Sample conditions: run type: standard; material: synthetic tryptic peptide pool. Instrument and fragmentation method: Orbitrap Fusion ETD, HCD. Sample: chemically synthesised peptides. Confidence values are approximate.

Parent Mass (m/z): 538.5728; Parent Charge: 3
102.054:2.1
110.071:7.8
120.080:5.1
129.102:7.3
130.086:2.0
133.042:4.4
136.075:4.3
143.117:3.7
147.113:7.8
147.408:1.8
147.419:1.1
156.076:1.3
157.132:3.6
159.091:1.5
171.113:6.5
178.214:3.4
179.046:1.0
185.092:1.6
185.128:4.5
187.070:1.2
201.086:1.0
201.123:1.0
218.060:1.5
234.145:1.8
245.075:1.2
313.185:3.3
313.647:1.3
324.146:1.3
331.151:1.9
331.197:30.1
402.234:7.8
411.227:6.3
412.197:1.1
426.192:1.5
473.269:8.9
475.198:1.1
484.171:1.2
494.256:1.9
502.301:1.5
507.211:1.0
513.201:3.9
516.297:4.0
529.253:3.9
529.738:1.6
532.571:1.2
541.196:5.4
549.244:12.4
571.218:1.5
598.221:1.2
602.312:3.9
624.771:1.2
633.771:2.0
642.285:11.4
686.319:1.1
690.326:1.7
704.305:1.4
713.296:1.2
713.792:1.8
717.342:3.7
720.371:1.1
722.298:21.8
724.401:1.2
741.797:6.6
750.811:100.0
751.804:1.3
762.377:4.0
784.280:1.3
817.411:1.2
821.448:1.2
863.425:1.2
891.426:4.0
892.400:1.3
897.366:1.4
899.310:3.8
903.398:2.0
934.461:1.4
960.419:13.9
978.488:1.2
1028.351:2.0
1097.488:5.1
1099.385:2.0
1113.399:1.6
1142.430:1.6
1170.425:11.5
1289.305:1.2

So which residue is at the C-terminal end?
Residue: lysine (K).

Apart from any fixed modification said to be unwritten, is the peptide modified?
Yes. What should be reported: carbamidomethylation on C3.

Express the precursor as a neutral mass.
1612.697 Da, i.e. (m/z − 1.00728) × 3.

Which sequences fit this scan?
LGC(+57.02)WHGGEDEAAPSK (near certain, 99%)

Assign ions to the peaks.
ion	m/z
immonium E	102.054
immonium H	110.071
y1-H2O	129.102
y1-NH3	130.086
immonium C(cam)	133.042
a2	143.117
y1	147.113
immonium W	159.091
b2	171.113
int PS	185.092
int GE	187.070
int EA	201.086
int GC(+57.02)	218.060
y2	234.145
int ED	245.075
y3-H2O	313.185
int WH	324.146
y3	331.197
y4	402.234
y5	473.269
int C(+57.02)WH	484.171
precursor-H2O^3	532.571
int GC(+57.02)WH	541.196
y11^2	549.244
b10^2	571.218
y6	602.312
y12-NH3^2	633.771
y13-H2O^2	713.296
y13-NH3^2	713.792
y7	717.342
y13^2	722.298
y14-H2O^2	741.797
y14^2	750.811
b8	897.366
y9	903.398
y10	960.419
y11	1097.488

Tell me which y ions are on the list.
y1, y2, y3, y4, y5, y6, y7, y9, y10, y11, y13 and y14.